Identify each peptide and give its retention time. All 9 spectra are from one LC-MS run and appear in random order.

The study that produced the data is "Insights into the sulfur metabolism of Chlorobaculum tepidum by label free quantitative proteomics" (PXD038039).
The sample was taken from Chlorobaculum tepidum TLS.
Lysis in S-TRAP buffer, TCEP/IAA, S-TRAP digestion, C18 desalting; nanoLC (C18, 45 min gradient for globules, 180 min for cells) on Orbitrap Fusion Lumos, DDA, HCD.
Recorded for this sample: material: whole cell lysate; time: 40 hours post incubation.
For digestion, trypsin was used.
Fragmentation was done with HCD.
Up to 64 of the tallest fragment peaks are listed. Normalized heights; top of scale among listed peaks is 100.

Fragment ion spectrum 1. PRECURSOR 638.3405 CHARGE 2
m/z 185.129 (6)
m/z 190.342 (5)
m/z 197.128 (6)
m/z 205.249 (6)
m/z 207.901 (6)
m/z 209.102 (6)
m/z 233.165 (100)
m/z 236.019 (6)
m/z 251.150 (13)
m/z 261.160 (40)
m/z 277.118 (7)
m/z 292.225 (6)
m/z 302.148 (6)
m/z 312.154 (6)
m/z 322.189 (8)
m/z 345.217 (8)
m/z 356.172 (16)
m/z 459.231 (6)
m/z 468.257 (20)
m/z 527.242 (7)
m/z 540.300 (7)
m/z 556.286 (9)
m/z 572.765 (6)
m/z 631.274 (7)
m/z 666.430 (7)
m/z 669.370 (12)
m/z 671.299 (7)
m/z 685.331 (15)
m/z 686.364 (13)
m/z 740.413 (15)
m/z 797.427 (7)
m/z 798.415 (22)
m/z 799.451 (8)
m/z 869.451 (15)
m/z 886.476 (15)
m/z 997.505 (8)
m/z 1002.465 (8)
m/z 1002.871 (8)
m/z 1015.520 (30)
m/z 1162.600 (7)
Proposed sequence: LFESLFAHLAGA, 0.99
Fragment ions:
- 185.13: internal-LA
- 209.10: internal-AH
- 233.17: a2
- 251.15: internal-HL
- 261.16: b2
- 277.12: internal-FE
- 322.19: internal-AHL
- 356.17: internal-FAH
- 459.23: b4-H2O
- 468.26: y5
- 686.36: y7
- 799.45: y8
- 886.48: y9
- 997.51: y10-H2O
- 1015.52: y10
- 1162.60: y11
Elution time: 178.9 minutes

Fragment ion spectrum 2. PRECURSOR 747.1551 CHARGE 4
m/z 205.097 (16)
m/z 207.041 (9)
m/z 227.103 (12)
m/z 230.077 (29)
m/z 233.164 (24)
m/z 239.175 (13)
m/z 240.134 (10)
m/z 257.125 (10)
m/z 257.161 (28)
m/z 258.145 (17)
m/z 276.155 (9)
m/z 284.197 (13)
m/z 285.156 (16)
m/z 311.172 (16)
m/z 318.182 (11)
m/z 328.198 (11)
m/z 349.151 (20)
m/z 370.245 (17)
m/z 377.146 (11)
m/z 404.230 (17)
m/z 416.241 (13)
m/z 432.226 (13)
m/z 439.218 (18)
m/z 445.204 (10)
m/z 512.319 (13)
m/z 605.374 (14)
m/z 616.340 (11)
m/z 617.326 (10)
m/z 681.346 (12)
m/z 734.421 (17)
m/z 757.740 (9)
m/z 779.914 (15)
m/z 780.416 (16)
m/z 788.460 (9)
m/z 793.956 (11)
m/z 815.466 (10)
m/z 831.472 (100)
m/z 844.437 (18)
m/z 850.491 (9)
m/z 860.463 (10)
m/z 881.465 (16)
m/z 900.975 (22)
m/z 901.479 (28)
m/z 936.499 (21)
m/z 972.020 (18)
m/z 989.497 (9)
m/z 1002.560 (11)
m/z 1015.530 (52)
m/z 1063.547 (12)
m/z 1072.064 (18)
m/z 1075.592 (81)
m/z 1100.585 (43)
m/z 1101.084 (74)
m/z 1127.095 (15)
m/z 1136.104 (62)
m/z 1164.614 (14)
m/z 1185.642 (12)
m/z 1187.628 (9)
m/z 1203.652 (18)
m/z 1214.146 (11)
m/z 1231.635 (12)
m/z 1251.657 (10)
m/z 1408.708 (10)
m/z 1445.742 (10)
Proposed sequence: VAIFGAGVAGLSAAIELVDRGHTVELYEK, 0.99
Fragment ions:
- 205.10: internal-FG
- 258.15: y2-H2O
- 276.16: y2
- 284.20: b3
- 285.16: internal-GAGV
- 318.18: internal-IFG
- 432.23: y7-H2O 2+
- 439.22: y3
- 616.34: b7
- 681.35: y5
- 757.74: y21 3+
- 779.91: y13 2+
- 780.42: y6
- 844.44: y14 2+
- 881.47: y7
- 900.98: y15 2+
- 901.48: y26 3+
- 936.50: y16 2+
- 972.02: y17 2+
- 1015.53: y18 2+
- 1063.55: y19-NH3 2+
- 1072.06: y19 2+
- 1100.59: y20 2+
- 1101.08: y20 2+ isotope
- 1127.10: y21-H2O 2+
- 1136.10: y21 2+
- 1214.15: y23 2+
- 1231.64: y10
- 1445.74: y12
Further peaks fit a co-eluting peptide: DGGFYLAALKQPFPELFLGR [z=3] - b3 230.08, b4 377.15, y5 605.37, y6 734.42, y7 831.47, y9 1075.59, y10 1203.65
Elution time: 183.5 minutes

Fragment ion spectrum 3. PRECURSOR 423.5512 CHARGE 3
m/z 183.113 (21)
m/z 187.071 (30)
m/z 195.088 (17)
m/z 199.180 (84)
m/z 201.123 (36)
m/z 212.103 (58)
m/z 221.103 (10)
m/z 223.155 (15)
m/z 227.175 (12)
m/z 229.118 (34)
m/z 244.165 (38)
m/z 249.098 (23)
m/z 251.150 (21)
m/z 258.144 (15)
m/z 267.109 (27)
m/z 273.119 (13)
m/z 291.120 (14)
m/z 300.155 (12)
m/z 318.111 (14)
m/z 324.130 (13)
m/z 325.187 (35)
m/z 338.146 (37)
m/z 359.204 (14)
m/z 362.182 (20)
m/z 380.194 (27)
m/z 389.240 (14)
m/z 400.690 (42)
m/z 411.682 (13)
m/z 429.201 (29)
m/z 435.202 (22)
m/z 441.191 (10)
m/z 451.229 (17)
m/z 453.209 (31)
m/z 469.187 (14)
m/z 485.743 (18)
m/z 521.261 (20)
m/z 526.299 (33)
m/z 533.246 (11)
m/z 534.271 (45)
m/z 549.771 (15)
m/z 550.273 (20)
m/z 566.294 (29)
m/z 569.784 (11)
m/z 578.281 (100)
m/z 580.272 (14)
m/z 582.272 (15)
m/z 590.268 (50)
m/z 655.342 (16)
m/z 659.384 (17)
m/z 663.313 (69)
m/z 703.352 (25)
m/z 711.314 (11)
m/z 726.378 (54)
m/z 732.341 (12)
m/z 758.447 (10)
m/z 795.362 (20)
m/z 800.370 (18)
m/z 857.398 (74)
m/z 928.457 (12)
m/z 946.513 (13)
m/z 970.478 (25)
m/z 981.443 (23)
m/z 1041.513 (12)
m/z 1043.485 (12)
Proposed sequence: IGFRNDIYDR, 0.99
Fragment ions:
- 273.12: y2-NH3
- 435.20: y3-H2O
- 453.21: y3
- 549.77: y8 2+
- 550.27: y8 2+ isotope
- 566.29: y4
- 578.28: y9 2+
- 663.31: y5-H2O
- 703.35: b6
- 795.36: y6
Elution time: 85.4 minutes

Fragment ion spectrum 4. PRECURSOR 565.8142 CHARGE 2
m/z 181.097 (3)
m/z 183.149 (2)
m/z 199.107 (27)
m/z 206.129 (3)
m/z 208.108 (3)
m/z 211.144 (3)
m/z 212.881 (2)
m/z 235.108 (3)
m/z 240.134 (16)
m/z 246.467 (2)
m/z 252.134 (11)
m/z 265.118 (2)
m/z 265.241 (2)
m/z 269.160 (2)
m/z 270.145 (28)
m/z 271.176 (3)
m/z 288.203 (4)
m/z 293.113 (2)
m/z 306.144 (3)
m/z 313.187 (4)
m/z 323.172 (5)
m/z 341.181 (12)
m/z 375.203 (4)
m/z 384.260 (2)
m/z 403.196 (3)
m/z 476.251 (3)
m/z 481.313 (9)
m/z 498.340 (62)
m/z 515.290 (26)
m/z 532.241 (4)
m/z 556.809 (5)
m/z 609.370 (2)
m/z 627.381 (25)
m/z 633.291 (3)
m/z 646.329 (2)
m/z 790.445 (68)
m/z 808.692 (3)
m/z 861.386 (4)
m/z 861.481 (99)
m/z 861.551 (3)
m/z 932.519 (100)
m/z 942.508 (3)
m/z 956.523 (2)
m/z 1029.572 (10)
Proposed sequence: TPAAYEPILR, 0.99
Fragment ions:
- 181.10: b2-H2O
- 183.15: internal-PI-CO
- 199.11: b2
- 211.14: internal-PI
- 235.11: internal-AY
- 240.13: internal-PAA
- 252.13: b3-H2O
- 265.12: internal-YE-CO
- 270.15: b3
- 271.18: y2-NH3
- 288.20: y2
- 293.11: internal-YE
- 306.14: internal-AAY
- 313.19: a4
- 323.17: b4-H2O
- 341.18: b4
- 384.26: y3-NH3
- 403.20: internal-PAAY
- 481.31: y4-NH3
- 498.34: y4
- 515.29: y9 2+
- 532.24: internal-PAAYE
- 556.81: prec-H2O 2+
- 609.37: y5-H2O
- 627.38: y5
- 633.29: b6
- 790.45: y6
- 861.48: y7
- 932.52: y8
- 1029.57: y9
Elution time: 93.3 minutes

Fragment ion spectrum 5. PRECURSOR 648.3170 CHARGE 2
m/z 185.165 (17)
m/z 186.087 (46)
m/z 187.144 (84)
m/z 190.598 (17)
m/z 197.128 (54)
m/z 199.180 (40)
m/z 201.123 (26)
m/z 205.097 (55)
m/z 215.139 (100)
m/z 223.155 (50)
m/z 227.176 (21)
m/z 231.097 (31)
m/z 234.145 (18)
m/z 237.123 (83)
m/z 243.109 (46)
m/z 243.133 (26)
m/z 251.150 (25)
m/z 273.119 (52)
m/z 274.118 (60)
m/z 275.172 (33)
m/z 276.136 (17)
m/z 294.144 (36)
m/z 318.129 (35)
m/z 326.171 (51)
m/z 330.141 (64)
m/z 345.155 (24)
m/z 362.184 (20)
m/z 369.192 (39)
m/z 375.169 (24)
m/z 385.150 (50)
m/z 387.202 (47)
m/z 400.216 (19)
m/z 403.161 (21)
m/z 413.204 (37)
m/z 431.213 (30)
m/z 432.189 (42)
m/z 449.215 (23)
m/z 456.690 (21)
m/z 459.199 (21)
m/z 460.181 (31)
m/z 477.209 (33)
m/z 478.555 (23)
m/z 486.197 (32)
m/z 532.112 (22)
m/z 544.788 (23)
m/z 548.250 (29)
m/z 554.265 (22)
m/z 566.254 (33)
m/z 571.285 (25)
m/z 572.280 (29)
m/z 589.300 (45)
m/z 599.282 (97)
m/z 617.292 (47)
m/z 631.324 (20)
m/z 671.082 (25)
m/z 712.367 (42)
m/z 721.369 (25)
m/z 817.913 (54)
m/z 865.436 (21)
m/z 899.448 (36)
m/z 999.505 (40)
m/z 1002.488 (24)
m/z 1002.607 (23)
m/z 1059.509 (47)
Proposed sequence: ITESWLSGQGFA, 0.99
Fragment ions:
- 187.14: a2
- 197.13: b2-H2O
- 215.14: b2
- 237.12: y2
- 243.11: internal-GQG
- 273.12: internal-SGQ
- 276.14: y3-H2O
- 294.14: y3
- 318.13: internal-TES
- 326.17: b3-H2O
- 330.14: internal-SGQG
- 369.19: internal-SWL-H2O
- 385.15: internal-ESW-H2O
- 387.20: internal-SWL
- 403.16: internal-ESW
- 413.20: b4-H2O
- 431.21: b4
- 548.25: y6-H2O
- 566.25: y6
- 589.30: a5
- 599.28: b5-H2O
- 617.29: b5
- 712.37: b6-H2O
- 1002.49: b9
- 1059.51: b10
Elution time: 138.8 minutes

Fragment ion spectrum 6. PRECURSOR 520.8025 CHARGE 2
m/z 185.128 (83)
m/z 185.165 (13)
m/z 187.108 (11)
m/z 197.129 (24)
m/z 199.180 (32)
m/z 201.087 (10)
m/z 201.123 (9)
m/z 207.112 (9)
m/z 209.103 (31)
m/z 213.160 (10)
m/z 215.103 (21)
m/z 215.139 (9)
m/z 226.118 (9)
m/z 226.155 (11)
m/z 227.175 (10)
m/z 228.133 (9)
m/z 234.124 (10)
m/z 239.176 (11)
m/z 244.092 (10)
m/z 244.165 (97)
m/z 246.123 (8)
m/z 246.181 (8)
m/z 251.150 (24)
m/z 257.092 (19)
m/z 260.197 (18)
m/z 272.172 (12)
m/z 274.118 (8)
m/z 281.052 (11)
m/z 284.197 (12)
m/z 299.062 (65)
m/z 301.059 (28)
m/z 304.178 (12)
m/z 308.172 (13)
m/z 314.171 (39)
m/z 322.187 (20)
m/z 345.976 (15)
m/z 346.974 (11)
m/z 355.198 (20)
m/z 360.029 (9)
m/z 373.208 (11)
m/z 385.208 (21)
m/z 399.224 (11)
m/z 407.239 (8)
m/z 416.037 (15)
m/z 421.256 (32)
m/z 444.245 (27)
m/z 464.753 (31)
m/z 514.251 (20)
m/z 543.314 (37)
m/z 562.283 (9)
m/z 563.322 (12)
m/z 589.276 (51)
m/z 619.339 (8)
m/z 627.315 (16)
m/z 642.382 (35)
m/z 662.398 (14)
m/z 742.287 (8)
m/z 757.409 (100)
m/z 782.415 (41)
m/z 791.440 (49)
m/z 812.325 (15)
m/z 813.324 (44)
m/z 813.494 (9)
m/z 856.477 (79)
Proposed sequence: ALVDVVAEPK, 0.99
Fragment ions:
- 185.13: b2
- 226.16: y2-H2O
- 244.17: y2
- 284.20: b3
- 314.17: internal-VDV
- 355.20: y3-H2O
- 373.21: y3
- 385.21: internal-DVVA
- 399.22: b4
- 444.25: y4
- 543.31: y5
- 642.38: y6
- 757.41: y7
- 856.48: y8
Elution time: 94.0 minutes

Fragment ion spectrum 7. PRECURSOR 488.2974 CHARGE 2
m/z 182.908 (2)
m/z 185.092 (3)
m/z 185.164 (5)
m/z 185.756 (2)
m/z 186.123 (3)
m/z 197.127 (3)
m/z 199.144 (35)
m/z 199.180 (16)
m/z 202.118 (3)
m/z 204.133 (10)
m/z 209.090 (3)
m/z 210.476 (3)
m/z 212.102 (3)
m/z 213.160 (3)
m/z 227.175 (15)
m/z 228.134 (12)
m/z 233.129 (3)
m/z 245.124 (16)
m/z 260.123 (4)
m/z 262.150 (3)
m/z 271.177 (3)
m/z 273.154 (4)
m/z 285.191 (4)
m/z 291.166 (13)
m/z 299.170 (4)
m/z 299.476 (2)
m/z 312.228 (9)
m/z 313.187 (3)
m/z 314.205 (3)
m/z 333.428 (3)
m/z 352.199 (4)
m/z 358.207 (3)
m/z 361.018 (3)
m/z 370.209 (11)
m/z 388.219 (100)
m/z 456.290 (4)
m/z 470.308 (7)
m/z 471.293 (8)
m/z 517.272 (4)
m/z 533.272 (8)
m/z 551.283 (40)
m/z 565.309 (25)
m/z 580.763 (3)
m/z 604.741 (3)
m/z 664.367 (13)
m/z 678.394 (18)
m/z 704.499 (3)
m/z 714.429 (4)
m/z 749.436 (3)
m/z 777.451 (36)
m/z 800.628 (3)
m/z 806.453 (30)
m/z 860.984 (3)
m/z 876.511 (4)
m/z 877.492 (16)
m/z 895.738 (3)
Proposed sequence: VVLLYPSGK, 0.99
Fragment ions:
- 185.09: internal-PS
- 185.16: internal-VL-CO
- 186.12: y2-H2O
- 199.14: b2
- 199.18: internal-LL-CO
- 204.13: y2
- 213.16: internal-VL
- 227.18: internal-LL
- 273.15: y3-H2O
- 291.17: y3
- 312.23: b3
- 370.21: y4-H2O
- 388.22: y4
- 533.27: y5-H2O
- 551.28: y5
- 664.37: y6
- 777.45: y7
- 876.51: y8
Further peaks fit a co-eluting peptide: VAGAIGFSVR [z=2] - b3 228.13, b4 299.17, y5 565.31, y6 678.39, y8 806.45, y9 877.49
Elution time: 95.0 minutes

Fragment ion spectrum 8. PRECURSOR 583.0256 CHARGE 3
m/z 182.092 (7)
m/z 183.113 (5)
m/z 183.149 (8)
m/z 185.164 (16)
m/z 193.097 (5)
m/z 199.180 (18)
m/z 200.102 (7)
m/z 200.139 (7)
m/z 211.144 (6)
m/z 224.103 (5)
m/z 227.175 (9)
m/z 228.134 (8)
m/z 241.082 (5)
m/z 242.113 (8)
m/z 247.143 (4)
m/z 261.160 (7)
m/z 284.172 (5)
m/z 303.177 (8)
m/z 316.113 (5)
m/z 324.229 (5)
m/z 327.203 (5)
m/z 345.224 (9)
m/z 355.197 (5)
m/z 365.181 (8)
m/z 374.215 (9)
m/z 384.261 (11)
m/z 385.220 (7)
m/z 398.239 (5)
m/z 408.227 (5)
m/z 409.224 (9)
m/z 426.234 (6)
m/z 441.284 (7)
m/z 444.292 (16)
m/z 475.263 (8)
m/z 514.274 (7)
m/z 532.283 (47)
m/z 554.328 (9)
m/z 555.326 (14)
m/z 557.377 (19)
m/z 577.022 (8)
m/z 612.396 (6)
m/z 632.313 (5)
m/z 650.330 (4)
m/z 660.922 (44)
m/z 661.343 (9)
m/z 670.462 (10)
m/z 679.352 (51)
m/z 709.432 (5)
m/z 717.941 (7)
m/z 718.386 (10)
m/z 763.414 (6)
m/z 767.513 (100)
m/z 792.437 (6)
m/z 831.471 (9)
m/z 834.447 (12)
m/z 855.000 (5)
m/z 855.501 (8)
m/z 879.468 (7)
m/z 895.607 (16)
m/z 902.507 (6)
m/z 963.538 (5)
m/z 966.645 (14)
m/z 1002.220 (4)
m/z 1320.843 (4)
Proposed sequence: QALNPGSLAKPIIVIGR, 0.99
Fragment ions:
- 182.09: b2-H2O
- 183.15: internal-PI-CO
- 199.18: internal-II-CO
- 200.10: b2
- 200.14: internal-AK
- 211.14: internal-PI
- 224.10: internal-PGS-H2O
- 227.18: internal-II
- 228.13: internal-LN
- 242.11: internal-PGS
- 324.23: internal-PII
- 345.22: y3
- 355.20: internal-PGSL
- 384.26: y7 2+
- 426.23: internal-PGSLA
- 444.29: y4
- 554.33: internal-PGSLAK
- 557.38: y5
- 577.02: prec-H2O 3+
- 612.40: y12 2+
- 650.33: b7-H2O
- 660.92: y13 2+
- 670.46: y6
- 709.43: y14-NH3 2+
- 717.94: y14 2+
- 763.41: b8-H2O
- 767.51: y7
- 834.45: b9-H2O
- 895.61: y8
- 966.65: y9
- 1320.84: y13
Further peaks fit a co-eluting peptide: VLQNFNEALYAVTHK [z=3] - y2 284.17, y3 385.22, y5 555.33, y6 718.39, y7 831.47, y8 902.51
Elution time: 137.7 minutes

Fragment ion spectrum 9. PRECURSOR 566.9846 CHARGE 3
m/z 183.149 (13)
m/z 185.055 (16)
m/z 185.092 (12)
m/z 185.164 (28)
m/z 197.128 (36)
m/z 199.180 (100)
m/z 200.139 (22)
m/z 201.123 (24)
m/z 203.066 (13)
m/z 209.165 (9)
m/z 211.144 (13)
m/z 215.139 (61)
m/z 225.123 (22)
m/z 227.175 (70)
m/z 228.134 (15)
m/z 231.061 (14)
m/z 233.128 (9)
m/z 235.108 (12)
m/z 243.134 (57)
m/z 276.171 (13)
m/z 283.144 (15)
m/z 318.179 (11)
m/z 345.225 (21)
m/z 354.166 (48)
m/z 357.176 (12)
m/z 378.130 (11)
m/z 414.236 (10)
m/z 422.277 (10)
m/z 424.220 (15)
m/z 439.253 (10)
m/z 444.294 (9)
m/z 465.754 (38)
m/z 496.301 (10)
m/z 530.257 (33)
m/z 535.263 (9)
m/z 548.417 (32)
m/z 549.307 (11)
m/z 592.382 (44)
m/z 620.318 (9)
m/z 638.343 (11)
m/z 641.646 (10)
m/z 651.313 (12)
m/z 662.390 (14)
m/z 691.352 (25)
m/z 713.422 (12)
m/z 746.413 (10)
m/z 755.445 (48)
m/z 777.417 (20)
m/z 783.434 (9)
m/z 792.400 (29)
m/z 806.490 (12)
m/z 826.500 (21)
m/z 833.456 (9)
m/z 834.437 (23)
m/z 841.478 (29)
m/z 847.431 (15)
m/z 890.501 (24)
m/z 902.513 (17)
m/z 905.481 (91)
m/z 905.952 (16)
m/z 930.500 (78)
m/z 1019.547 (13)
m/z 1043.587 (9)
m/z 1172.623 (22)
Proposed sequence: ISVNIELPSNESLKR, 0.99
Fragment ions:
- 200.14: y3-NH3 2+
- 201.12: b2
- 414.24: b4
- 465.75: y8 2+
- 638.34: b6-H2O
- 746.41: y6
- 833.46: y7
- 930.50: y8
- 1043.59: y9
- 1172.62: y10
Further peaks fit a co-eluting peptide: LLAGDIGM(+15.99)VVK [z=2] - b2 227.18, y5 549.31, y6 662.39, y7 777.42, y8 834.44, y9 905.48
Elution time: 114.8 minutes